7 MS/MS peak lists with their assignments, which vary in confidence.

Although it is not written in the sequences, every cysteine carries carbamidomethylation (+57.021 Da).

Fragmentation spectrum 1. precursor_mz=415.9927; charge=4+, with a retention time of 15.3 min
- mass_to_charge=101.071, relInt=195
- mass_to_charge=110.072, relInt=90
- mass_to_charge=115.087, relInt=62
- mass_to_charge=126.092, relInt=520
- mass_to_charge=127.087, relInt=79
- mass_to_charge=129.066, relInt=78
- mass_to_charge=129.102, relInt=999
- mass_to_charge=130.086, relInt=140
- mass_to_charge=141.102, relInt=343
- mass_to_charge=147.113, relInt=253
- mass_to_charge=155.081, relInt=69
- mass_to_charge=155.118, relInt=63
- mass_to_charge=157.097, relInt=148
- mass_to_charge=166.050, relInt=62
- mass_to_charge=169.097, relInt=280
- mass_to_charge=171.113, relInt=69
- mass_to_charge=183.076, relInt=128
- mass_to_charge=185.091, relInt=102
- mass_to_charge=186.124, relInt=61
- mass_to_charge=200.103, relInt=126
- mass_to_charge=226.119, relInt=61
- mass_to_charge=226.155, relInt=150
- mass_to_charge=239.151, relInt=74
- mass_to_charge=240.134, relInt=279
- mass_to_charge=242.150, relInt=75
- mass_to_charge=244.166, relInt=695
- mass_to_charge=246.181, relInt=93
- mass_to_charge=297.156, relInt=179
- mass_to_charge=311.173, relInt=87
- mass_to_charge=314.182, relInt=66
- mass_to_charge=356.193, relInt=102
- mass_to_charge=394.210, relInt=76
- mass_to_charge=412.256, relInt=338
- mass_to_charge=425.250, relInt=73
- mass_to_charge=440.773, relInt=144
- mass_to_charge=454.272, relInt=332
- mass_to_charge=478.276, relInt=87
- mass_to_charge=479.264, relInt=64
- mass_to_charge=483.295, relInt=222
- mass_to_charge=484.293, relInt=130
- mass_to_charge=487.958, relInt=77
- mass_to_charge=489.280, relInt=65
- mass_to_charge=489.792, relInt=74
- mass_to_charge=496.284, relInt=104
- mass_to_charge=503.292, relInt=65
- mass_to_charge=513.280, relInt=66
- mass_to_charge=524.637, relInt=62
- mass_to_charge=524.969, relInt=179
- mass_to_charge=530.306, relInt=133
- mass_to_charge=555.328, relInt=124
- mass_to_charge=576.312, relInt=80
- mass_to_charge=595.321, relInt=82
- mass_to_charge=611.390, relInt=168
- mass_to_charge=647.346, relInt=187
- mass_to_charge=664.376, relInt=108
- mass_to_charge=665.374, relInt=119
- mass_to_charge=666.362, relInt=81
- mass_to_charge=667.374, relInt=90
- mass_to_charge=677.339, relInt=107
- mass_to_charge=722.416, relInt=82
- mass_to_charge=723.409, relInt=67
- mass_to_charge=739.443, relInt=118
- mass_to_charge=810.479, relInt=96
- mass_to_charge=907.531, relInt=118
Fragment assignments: y1-H2O+ (129.10), y2+ (244.17), immonium K(ac)-NH3 (126.09), y4+ (412.26), y9++ (454.27), internal APA (240.13), y1+ (147.11), y5+ (483.30), immonium Q (101.07), internal PAQ (297.16), y6+ (611.39), y2-H2O+ (226.16), y1-NH3+ (130.09), b2-NH3+ (183.08), b2+ (200.10), b6-H2O+ (665.37), y9+ (907.53), y7+ (739.44), internal GQK(+42.01) (356.19), y8+ (810.48), y13++ (667.37), b3-NH3+ (311.17), y7-NH3+ (722.42), b6-NH3+ (666.36), y14+++ (487.96), y5++ (242.15), y10++ (489.79), internal PAQK (425.25), b5+ (513.28), internal QKG (314.18)
Proposed peptide: AQKGQK(+42.01)APAQKAPAPK
Confidence: fairly high, 95%
Backbone bonds with an ion: 12 of 15 | Protein: Large ribosomal subunit protein eL14 (RPL14, P50914) | Position in protein: 194-209 | Protein's organism: Homo sapiens

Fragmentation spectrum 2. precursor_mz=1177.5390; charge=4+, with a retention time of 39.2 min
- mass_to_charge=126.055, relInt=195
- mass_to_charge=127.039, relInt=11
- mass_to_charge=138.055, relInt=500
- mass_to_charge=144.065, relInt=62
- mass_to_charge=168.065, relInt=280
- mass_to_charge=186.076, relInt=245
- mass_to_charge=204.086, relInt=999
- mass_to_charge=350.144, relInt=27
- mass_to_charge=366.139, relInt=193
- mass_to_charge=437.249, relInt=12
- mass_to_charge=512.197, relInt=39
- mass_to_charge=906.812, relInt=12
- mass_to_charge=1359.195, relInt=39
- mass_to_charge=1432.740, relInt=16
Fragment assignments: none
Proposed peptide: no peptide assigned

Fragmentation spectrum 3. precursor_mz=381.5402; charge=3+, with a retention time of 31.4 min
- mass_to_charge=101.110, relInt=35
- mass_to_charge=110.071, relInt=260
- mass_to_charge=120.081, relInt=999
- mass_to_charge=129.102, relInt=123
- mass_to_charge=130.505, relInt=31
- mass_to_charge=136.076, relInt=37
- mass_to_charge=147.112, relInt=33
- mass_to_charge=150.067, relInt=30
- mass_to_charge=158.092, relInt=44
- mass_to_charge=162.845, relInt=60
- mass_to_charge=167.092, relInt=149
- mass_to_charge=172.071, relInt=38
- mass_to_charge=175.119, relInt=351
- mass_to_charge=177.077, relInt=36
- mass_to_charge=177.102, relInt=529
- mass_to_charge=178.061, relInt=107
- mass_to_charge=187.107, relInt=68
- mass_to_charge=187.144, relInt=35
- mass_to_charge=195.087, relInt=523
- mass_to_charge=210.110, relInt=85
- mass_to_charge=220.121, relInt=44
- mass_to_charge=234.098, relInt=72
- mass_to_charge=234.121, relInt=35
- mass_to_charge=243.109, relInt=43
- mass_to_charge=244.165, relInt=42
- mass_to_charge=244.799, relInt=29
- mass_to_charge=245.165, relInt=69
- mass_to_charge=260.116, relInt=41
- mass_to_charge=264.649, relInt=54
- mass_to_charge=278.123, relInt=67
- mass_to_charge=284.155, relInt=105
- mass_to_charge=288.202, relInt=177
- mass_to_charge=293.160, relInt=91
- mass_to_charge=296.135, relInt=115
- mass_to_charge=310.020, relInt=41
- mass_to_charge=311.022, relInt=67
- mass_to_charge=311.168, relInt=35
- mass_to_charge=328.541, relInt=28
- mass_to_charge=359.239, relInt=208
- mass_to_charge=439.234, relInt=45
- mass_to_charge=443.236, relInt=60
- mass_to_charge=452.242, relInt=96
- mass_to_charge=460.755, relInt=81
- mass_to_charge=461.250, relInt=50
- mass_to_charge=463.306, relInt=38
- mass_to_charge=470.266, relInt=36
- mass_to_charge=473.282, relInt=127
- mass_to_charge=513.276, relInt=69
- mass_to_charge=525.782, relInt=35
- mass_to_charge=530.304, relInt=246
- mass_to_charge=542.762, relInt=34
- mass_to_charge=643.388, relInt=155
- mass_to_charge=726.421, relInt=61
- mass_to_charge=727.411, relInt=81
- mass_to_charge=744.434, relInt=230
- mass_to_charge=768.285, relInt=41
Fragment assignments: none
Proposed peptide: unidentified

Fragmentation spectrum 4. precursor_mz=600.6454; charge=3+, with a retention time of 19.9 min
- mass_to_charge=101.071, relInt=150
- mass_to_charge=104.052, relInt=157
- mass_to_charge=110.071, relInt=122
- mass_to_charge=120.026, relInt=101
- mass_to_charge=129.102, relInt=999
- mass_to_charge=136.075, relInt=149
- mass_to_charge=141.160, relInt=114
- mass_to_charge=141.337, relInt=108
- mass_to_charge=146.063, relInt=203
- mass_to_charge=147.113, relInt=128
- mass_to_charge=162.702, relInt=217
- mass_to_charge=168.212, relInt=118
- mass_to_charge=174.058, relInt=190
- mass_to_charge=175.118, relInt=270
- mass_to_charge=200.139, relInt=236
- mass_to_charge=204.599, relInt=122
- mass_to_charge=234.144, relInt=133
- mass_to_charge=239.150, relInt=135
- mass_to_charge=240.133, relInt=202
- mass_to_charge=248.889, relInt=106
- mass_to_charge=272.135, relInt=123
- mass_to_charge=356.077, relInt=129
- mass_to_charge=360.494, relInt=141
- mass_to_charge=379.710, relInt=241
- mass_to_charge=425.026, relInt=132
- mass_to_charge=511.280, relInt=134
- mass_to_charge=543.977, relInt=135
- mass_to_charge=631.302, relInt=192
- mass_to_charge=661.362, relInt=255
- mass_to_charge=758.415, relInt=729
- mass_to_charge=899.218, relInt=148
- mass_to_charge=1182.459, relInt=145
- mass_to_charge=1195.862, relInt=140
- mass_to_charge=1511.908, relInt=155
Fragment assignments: none
Proposed peptide: unknown

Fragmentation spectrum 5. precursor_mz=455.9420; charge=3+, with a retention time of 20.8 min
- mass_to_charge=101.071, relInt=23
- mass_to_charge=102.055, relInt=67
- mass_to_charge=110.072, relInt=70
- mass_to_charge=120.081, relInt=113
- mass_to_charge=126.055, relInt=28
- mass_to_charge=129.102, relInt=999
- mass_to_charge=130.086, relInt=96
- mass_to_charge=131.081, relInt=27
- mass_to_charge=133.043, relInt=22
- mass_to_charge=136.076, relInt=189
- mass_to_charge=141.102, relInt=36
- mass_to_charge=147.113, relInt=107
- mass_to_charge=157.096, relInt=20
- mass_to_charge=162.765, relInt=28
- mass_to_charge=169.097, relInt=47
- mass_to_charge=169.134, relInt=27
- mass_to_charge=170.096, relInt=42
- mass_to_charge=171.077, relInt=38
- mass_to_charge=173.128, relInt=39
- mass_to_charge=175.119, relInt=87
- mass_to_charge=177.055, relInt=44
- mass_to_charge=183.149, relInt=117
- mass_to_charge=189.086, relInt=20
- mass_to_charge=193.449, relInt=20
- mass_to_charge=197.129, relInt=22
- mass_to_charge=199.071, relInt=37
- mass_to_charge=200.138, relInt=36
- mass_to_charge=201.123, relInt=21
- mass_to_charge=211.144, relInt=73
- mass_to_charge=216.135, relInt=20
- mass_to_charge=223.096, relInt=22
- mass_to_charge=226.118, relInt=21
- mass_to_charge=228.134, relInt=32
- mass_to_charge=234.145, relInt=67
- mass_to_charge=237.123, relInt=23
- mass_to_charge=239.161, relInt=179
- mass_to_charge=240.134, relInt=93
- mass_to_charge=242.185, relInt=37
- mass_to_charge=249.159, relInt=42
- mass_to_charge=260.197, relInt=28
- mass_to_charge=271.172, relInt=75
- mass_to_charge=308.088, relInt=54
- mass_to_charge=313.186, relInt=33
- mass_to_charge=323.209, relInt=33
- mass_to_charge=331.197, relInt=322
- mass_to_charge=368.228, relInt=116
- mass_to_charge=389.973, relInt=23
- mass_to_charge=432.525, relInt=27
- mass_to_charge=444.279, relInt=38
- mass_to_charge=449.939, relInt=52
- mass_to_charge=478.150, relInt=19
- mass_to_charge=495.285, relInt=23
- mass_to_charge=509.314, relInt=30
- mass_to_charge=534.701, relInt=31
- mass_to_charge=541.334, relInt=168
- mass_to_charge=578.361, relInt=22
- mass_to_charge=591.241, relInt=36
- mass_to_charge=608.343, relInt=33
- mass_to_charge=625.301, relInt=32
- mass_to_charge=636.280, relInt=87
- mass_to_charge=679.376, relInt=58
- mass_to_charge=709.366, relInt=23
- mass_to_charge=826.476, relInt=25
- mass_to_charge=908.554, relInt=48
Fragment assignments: y1-H2O+ (129.10), y3+ (331.20), y5+ (541.33), internal KPAA (368.23), y1+ (147.11), y1-NH3+ (130.09), internal PAA (240.13), y5++ (271.17), y2+ (234.15), a1+ (102.06), b7-H2O+ (679.38), precursor-H2O+++ (449.94), y9+ (908.55), y4+ (444.28), b2-H2O+ (199.07), y3-H2O+ (313.19), b6-H2O+ (608.34), y3-H2O++ (157.10), a2+ (189.09), y2-H2O+ (216.14)
Proposed peptide: ESLKPAAKPLPSK
Confidence: fairly high, 95%
Backbone bonds with an ion: 6 of 12 | Protein: Microtubule-associated protein 1B (MAP1B, P46821) | Position in protein: 543-555 | Protein's organism: Homo sapiens

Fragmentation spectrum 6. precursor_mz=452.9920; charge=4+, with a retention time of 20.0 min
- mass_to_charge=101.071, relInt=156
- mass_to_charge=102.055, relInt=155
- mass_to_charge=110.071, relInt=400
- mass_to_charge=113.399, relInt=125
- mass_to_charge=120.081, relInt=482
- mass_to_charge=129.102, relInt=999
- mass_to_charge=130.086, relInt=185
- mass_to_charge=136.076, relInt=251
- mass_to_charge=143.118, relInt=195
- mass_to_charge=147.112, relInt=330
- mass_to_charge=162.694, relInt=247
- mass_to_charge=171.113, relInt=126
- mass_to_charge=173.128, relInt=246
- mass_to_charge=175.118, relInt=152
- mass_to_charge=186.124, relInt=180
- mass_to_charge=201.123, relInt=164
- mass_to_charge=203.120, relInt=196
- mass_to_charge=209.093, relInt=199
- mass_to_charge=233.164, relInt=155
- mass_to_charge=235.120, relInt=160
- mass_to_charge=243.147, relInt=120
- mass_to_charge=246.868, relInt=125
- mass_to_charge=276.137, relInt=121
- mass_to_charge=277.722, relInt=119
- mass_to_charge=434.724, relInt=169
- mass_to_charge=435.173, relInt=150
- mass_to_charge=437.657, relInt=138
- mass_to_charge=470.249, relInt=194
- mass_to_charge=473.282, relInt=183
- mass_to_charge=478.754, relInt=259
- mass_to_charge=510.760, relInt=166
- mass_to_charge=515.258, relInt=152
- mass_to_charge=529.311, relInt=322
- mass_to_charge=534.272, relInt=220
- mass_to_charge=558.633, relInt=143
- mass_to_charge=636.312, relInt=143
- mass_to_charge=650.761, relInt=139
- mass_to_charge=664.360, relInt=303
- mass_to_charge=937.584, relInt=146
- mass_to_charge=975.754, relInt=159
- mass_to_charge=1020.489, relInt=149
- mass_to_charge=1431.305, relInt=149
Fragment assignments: none
Proposed peptide: unknown

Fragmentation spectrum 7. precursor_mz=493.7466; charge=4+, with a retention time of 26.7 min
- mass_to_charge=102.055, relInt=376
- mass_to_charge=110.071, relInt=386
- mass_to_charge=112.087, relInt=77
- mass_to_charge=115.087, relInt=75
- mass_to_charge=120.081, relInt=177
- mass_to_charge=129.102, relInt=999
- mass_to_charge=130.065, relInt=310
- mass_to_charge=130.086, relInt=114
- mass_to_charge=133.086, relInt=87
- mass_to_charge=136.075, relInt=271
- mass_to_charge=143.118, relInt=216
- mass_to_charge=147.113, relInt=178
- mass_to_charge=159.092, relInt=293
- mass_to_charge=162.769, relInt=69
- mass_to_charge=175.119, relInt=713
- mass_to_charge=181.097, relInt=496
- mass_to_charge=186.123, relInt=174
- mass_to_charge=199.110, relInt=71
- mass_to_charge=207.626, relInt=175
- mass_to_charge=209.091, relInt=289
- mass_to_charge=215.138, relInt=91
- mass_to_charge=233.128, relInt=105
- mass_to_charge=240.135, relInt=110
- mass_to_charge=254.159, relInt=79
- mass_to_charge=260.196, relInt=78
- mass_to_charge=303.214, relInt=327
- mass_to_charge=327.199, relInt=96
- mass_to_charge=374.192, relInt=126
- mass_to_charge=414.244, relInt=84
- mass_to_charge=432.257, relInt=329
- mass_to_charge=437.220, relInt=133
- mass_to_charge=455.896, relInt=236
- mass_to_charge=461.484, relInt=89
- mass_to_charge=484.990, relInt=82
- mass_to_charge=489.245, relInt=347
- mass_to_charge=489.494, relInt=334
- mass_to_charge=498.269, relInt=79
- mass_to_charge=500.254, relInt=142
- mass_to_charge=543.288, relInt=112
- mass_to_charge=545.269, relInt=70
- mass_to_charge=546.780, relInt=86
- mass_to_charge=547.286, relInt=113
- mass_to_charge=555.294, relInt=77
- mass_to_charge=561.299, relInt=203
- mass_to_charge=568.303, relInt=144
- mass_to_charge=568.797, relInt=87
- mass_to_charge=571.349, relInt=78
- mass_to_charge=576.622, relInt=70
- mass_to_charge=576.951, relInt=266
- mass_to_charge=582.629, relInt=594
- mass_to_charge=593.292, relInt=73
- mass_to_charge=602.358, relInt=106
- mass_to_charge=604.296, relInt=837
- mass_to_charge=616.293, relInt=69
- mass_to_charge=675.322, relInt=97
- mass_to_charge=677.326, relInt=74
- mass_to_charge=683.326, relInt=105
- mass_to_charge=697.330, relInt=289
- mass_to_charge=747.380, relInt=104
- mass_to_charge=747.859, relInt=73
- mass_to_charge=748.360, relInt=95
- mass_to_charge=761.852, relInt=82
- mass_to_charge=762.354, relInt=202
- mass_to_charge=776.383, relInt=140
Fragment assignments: b10-H2O++ (604.30), y1+ (175.12), y13+++ (582.63), a1+ (102.06), precursor-H2O++++ (489.25), precursor-NH3++++ (489.49), y3+ (432.26), y2+ (303.21), immonium W (159.09), b11-H2O++ (697.33), b2-H2O+ (209.09), immonium Y (136.08), y4+ (561.30), b12-NH3++ (762.35), y3-H2O++ (207.63), y13++++ (437.22), y5++ (374.19), b9-H2O++ 13C (547.29), y4-H2O+ (543.29), y5+ (747.38), y14++++ (461.48), b9-H2O++ (546.78), y3-H2O+ (414.24), b12-H2O++ (761.85), internal PR (254.16), immonium R-NH3 (112.09), a2+ (199.11)
Proposed peptide: EPPYRVPRDDWEEKR
Confidence: high, 98%
Backbone bonds with an ion: 7 of 14 | Protein: Matrin-3 (MATR3, P43243) | Position in protein: 168-182 | Protein's organism: Homo sapiens

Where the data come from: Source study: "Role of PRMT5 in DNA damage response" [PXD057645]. This sample is of Homo sapiens origin. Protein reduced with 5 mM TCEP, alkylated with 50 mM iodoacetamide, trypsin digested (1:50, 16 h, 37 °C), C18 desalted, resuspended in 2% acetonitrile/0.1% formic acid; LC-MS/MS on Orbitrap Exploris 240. Experimental condition: treatment: untreated. Proteolysis: trypsin. The measurements used Orbitrap Exploris 240 as the mass spectrometer and HCD for fragmentation.